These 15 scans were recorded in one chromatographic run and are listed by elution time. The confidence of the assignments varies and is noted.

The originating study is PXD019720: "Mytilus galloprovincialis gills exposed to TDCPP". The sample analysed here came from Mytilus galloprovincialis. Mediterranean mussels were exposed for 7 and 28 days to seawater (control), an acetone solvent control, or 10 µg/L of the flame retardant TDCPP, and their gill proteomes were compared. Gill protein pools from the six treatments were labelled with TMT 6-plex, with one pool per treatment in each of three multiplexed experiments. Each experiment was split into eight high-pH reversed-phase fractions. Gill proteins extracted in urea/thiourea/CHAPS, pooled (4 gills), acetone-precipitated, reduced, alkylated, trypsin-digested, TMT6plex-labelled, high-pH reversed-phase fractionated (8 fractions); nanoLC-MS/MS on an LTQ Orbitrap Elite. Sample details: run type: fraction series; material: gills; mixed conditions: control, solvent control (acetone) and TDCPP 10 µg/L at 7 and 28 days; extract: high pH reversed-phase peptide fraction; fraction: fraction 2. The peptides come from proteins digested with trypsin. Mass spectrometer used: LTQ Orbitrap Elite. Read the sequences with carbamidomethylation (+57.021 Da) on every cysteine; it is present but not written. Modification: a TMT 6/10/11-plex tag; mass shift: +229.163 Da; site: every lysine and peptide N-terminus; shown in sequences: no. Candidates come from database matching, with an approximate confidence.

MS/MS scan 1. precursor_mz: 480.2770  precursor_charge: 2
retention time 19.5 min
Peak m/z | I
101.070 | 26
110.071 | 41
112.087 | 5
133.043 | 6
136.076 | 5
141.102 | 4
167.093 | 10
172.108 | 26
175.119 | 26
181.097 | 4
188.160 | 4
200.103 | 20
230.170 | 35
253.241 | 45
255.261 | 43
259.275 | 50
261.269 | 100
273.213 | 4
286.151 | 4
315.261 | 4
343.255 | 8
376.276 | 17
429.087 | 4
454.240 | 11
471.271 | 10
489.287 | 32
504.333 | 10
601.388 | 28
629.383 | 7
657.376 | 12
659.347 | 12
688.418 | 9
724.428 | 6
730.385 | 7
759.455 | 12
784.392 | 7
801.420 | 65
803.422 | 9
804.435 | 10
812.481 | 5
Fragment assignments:
| m/z | ion |
|---|---|
| 175.12 | y1 |
| 471.27 | y4 |
| 659.35 | y6 |
| 489.29 | b3 |
| 657.38 | b5 |
| 286.15 | y2-17 |
| 454.24 | y4-17 |
| 273.21 | a1 |
| 629.38 | a5 |
| 101.07 | Q immonium |
| 112.09 | R-17 immonium |
| 230.17 | tag ion |
Shortlist:
1. ASTPAQR, 65%
Neutral mass: 958.539 Da

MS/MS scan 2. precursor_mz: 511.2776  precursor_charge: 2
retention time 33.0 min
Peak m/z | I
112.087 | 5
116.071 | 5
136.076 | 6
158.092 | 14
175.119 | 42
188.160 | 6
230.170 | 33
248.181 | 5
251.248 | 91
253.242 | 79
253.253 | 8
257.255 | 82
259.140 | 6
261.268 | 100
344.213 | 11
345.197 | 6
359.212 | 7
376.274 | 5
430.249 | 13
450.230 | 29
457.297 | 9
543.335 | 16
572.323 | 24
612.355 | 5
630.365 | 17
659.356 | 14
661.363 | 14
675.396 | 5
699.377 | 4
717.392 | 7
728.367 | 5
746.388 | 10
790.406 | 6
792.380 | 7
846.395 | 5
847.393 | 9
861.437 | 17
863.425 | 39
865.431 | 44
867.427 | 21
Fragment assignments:
| m/z | ion |
|---|---|
| 175.12 | y1 |
| 450.23 | y4 |
| 344.21 | b1 |
| 457.30 | b2 |
| 572.32 | b3 |
| 659.36 | b4 |
| 746.39 | b5 |
| 158.09 | y1-17 |
| 259.14 | y2-17 |
| 112.09 | R-17 immonium |
| 230.17 | tag ion |
Shortlist:
1. NLDSSTR, 85%
Modifications: only the fixed ones
Theoretical neutral mass: 1020.5403 Da
Share of listed intensity explained: 23%
Organism: Mytilus galloprovincialis
Neutral mass: 1020.541 Da

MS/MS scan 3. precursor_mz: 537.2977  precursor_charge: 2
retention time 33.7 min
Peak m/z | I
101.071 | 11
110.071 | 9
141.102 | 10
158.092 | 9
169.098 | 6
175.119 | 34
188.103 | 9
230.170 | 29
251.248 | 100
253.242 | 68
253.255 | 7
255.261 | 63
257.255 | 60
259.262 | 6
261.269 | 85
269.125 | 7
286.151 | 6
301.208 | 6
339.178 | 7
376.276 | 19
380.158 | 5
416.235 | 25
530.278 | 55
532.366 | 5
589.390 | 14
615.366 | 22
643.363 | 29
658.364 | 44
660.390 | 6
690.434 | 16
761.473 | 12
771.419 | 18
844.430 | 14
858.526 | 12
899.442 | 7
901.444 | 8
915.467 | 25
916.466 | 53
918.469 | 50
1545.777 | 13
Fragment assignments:
| m/z | ion |
|---|---|
| 175.12 | y1 |
| 658.36 | y5 |
| 301.21 | b1 |
| 416.24 | b2 |
| 530.28 | b3 |
| 643.36 | b4 |
| 771.42 | b5 |
| 158.09 | y1-17 |
| 286.15 | y2-17 |
| 615.37 | a4 |
| 101.07 | Q immonium |
| 230.17 | tag ion |
Shortlist:
1. ADNLQQR, 95%
Modifications: only the fixed ones
Theoretical neutral mass: 1072.5828 Da
Share of listed intensity explained: 29%
Neutral mass: 1072.581 Da

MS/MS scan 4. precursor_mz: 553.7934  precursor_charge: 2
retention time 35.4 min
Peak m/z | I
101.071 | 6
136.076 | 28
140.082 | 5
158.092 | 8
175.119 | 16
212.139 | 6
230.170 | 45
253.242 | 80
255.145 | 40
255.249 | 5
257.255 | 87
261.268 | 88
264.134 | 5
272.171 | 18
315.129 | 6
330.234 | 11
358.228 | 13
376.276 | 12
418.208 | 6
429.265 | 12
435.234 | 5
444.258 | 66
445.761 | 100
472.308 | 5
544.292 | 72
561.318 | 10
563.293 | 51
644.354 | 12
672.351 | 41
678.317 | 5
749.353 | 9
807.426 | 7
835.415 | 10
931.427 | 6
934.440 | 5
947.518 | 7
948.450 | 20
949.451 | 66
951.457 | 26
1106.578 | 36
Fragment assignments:
| m/z | ion |
|---|---|
| 175.12 | y1 |
| 272.17 | y2 |
| 435.23 | y3 |
| 563.29 | y4 |
| 678.32 | y5 |
| 749.35 | y6 |
| 358.23 | b1 |
| 429.27 | b2 |
| 544.29 | b3 |
| 672.35 | b4 |
| 835.42 | b5 |
| 158.09 | y1-17 |
| 255.15 | y2-17 |
| 418.21 | y3-17 |
| 330.23 | a1 |
| 644.35 | a4 |
| 1106.58 | p |
| 315.13 | int ADQ |
| 101.07 | Q immonium |
| 136.08 | Y immonium |
| 230.17 | tag ion |
Shortlist:
1. QADQYPR, 95%
Modifications: only the fixed ones
Theoretical neutral mass: 1105.5719 Da
Share of listed intensity explained: 43%
Neutral mass: 1105.572 Da

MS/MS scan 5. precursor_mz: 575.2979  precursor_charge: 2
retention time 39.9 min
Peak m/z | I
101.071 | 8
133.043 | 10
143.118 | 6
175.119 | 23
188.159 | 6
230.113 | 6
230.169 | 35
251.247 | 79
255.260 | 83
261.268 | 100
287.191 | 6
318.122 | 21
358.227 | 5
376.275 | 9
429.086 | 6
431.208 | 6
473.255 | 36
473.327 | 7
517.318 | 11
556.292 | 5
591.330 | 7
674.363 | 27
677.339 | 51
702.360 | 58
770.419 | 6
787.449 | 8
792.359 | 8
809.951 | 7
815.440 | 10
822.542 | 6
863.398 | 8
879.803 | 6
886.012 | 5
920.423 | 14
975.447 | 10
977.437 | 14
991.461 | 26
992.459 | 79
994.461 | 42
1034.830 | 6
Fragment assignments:
| m/z | ion |
|---|---|
| 175.12 | y1 |
| 677.34 | y5 |
| 792.36 | y6 |
| 863.40 | y7 |
| 287.19 | b1 |
| 358.23 | b2 |
| 473.26 | b3 |
| 702.36 | b5 |
| 815.44 | b6 |
| 318.12 | y2-17 |
| 431.21 | y3-17 |
| 556.29 | b4-18 |
| 674.36 | a5 |
| 787.45 | a6 |
| 101.07 | Q immonium |
| 133.04 | C(cam) immonium |
| 230.17 | tag ion |
Shortlist:
1. GADTQLCR, 45%
2. GADTQICR, 45%
Neutral mass: 1148.581 Da

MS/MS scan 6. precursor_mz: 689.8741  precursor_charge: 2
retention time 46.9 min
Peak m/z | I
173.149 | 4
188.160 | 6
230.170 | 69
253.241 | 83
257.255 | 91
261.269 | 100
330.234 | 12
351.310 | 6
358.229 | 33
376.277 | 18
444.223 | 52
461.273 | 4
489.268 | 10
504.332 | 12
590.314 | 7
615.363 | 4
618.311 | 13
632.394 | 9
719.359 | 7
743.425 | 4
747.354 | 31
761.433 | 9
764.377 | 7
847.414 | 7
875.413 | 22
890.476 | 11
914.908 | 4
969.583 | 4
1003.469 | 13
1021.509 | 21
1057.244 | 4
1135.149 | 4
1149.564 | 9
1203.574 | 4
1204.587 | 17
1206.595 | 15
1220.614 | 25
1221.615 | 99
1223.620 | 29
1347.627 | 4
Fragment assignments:
| m/z | ion |
|---|---|
| 376.28 | y1 |
| 504.33 | y2 |
| 632.39 | y3 |
| 761.43 | y4 |
| 890.48 | y5 |
| 1021.51 | y6 |
| 358.23 | b1 |
| 489.27 | b2 |
| 618.31 | b3 |
| 747.35 | b4 |
| 875.41 | b5 |
| 1003.47 | b6 |
| 615.36 | y3-17 |
| 743.43 | y4-18 |
| 330.23 | a1 |
| 461.27 | a2 |
| 590.31 | a3 |
| 719.36 | a4 |
| 847.41 | a5 |
| 230.17 | tag ion |
Shortlist:
1. QMEEQQK, 95%
Modifications: only the fixed ones
Theoretical neutral mass: 1377.7328 Da
Share of listed intensity explained: 36%
Organism: Mytilus galloprovincialis
Neutral mass: 1377.734 Da

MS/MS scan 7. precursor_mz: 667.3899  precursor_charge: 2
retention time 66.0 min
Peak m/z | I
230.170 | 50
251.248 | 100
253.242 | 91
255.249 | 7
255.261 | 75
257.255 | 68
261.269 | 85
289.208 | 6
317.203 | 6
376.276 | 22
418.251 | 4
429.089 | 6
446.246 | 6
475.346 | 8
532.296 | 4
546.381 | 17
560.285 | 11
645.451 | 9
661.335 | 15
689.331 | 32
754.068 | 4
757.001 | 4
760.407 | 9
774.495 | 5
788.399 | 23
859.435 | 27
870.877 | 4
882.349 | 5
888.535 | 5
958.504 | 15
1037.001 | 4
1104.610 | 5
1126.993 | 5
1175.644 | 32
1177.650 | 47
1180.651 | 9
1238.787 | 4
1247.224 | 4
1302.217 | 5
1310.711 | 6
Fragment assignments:
| m/z | ion |
|---|---|
| 376.28 | y1 |
| 475.35 | y2 |
| 546.38 | y3 |
| 645.45 | y4 |
| 774.50 | y5 |
| 888.54 | y6 |
| 317.20 | b1 |
| 446.25 | b2 |
| 560.29 | b3 |
| 689.33 | b4 |
| 788.40 | b5 |
| 859.44 | b6 |
| 958.50 | b7 |
| 289.21 | a1 |
| 418.25 | a2 |
| 532.30 | a3 |
| 661.34 | a4 |
| 760.41 | a5 |
| 230.17 | tag ion |
Shortlist:
1. SENEVAVK, 98%
Modifications: only the fixed ones
Theoretical neutral mass: 1332.7655 Da
Share of listed intensity explained: 33%
Organism: Mytilus galloprovincialis
Neutral mass: 1332.765 Da

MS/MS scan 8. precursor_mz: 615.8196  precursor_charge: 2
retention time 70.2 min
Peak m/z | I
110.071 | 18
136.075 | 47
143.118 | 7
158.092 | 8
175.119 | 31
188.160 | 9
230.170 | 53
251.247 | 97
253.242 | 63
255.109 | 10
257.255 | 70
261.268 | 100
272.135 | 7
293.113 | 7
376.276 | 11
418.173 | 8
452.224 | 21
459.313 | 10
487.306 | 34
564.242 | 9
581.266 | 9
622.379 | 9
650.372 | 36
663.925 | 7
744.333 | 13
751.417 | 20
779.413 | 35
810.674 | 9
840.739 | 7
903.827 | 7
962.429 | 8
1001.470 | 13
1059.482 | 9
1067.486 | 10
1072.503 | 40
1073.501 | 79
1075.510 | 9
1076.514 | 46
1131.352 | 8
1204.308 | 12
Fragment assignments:
| m/z | ion |
|---|---|
| 175.12 | y1 |
| 452.22 | y3 |
| 581.27 | y4 |
| 744.33 | y5 |
| 487.31 | b3 |
| 650.37 | b4 |
| 779.41 | b5 |
| 158.09 | y1-17 |
| 272.14 | y2-17 |
| 564.24 | y4-17 |
| 459.31 | a3 |
| 622.38 | a4 |
| 751.42 | a5 |
| 136.08 | Y immonium |
| 230.17 | tag ion |
Shortlist:
1. SGIYEYNR, 75%
Neutral mass: 1229.625 Da

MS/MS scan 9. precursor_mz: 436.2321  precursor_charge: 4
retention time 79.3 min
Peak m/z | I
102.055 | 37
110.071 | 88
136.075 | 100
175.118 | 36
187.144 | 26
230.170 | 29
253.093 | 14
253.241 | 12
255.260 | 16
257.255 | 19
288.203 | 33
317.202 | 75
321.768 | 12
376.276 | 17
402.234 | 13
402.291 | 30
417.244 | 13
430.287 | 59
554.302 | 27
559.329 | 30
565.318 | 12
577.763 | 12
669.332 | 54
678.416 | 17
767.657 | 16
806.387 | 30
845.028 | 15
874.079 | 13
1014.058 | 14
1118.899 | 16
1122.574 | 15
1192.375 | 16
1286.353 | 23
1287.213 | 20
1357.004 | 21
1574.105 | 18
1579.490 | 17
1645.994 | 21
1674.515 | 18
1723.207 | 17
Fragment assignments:
| m/z | ion |
|---|---|
| 175.12 | y1 |
| 288.20 | y2 |
| 417.24 | y3 |
| 554.30 | y4 |
| 669.33 | y5 |
| 806.39 | y6 |
| 317.20 | b1 |
| 430.29 | b2 |
| 559.33 | b3 |
| 402.29 | a2 |
| 253.09 | int HD |
| 102.06 | E immonium |
| 110.07 | H immonium |
| 136.08 | Y immonium |
| 230.17 | tag ion |
Shortlist:
1. SLEYTIHDHELR, 99%
Modifications: only the fixed ones
Theoretical neutral mass: 1740.8998 Da
Share of listed intensity explained: 61%
Neutral mass: 1740.899 Da

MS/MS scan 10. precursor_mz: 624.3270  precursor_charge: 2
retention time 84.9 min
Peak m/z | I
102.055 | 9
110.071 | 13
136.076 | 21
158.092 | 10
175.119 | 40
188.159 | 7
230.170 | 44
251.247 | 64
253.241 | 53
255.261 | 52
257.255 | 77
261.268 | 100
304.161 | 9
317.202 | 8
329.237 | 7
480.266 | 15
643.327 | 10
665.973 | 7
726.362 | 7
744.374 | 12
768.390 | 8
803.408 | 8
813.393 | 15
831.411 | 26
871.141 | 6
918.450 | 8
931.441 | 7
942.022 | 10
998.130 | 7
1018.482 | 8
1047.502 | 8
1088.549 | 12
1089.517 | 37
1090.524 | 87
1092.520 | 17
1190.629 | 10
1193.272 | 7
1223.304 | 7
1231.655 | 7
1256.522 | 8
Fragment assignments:
| m/z | ion |
|---|---|
| 175.12 | y1 |
| 304.16 | y2 |
| 768.39 | y6 |
| 931.44 | y7 |
| 317.20 | b1 |
| 480.27 | b2 |
| 643.33 | b3 |
| 744.37 | b4 |
| 831.41 | b5 |
| 158.09 | y1-17 |
| 726.36 | b4-18 |
| 813.39 | b5-18 |
| 803.41 | a5 |
| 102.06 | E immonium |
| 136.08 | Y immonium |
| 230.17 | tag ion |
Shortlist:
1. SYYTSLER, 95%
Modifications: only the fixed ones
Theoretical neutral mass: 1246.6397 Da
Share of listed intensity explained: 29%
Organism: Mytilus galloprovincialis
Neutral mass: 1246.639 Da

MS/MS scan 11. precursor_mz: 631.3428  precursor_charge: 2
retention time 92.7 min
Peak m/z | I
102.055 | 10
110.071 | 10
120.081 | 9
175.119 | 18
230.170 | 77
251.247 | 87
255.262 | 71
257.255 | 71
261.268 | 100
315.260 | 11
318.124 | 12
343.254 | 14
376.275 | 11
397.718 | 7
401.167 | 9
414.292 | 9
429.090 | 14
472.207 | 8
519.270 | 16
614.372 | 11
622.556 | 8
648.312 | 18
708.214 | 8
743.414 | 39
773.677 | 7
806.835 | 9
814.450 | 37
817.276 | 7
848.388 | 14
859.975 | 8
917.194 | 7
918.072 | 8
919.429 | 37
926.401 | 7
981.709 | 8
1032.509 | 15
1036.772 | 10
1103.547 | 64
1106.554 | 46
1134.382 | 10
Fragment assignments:
| m/z | ion |
|---|---|
| 175.12 | y1 |
| 519.27 | y4 |
| 648.31 | y5 |
| 848.39 | y7 |
| 919.43 | y8 |
| 343.25 | b1 |
| 414.29 | b2 |
| 614.37 | b4 |
| 743.41 | b5 |
| 814.45 | b6 |
| 318.12 | y2-17 |
| 315.26 | a1 |
| 401.17 | int AAEE |
| 102.06 | E immonium |
| 230.17 | tag ion |
Shortlist:
1. IAAEEALCR, 95%
Modifications: only the fixed ones
Theoretical neutral mass: 1260.6699 Da
Share of listed intensity explained: 35%
Neutral mass: 1260.671 Da

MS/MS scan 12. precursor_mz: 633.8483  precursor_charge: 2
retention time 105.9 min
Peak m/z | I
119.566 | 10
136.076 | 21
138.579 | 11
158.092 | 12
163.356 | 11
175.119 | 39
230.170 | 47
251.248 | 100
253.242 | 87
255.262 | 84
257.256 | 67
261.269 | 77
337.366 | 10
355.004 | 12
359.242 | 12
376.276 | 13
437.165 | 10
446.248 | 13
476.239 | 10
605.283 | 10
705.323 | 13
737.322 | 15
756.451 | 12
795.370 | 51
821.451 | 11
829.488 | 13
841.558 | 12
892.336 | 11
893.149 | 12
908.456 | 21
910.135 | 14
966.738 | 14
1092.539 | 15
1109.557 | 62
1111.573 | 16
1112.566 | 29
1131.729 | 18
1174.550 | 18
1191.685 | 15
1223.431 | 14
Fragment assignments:
| m/z | ion |
|---|---|
| 175.12 | y1 |
| 359.24 | y3 |
| 821.45 | y7 |
| 446.25 | b2 |
| 795.37 | b5 |
| 908.46 | b6 |
| 158.09 | y1-17 |
| 136.08 | Y immonium |
| 230.17 | tag ion |
Shortlist:
1. TDADYIALR, 45%
Neutral mass: 1265.682 Da

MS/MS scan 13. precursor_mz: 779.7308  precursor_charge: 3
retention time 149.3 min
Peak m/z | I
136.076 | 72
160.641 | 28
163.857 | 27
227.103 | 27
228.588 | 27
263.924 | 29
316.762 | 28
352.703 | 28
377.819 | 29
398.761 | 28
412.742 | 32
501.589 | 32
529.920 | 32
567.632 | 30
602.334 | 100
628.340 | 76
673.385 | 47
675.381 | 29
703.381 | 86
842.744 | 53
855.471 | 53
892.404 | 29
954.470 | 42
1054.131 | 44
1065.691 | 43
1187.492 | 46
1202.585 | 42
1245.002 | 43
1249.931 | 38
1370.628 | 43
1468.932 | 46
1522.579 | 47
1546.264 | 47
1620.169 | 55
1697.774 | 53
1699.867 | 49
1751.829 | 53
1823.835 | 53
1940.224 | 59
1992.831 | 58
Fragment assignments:
| m/z | ion |
|---|---|
| 628.34 | y5 |
| 855.47 | y7 |
| 602.33 | b4 |
| 703.38 | b5 |
| 136.08 | Y immonium |
Shortlist:
1. GSIDTYSVDSDINIPEVQR, 60%
Neutral mass: 2336.171 Da

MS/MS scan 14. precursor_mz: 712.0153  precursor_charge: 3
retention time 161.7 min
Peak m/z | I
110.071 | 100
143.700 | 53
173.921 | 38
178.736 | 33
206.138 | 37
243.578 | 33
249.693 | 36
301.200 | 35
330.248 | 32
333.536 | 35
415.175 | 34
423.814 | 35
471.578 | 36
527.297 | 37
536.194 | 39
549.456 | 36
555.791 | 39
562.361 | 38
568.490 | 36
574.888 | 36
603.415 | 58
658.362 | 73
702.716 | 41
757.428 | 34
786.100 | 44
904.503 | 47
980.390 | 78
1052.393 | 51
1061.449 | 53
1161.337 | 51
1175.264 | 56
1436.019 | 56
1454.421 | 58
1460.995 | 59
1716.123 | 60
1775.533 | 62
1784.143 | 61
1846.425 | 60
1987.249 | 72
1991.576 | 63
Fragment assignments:
| m/z | ion |
|---|---|
| 980.39 | y8 |
| 658.36 | b4 |
| 757.43 | b5 |
| 904.50 | b6 |
| 110.07 | H immonium |
Shortlist:
1. LEADVFHLPYDAEDDR, 55%
Neutral mass: 2133.024 Da

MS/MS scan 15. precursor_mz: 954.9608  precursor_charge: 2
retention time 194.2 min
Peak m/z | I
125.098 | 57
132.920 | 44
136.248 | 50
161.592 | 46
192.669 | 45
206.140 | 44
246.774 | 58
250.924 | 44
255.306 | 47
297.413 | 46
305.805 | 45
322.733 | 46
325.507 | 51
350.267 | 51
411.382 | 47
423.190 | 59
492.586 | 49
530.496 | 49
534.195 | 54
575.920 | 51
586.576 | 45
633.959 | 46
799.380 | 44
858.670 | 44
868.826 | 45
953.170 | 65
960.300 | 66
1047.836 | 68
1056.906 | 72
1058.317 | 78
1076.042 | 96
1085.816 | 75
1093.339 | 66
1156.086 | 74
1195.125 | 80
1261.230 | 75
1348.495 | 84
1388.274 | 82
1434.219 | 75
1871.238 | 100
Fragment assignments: no assignments
Shortlist: no reliable match
Neutral mass: 1907.907 Da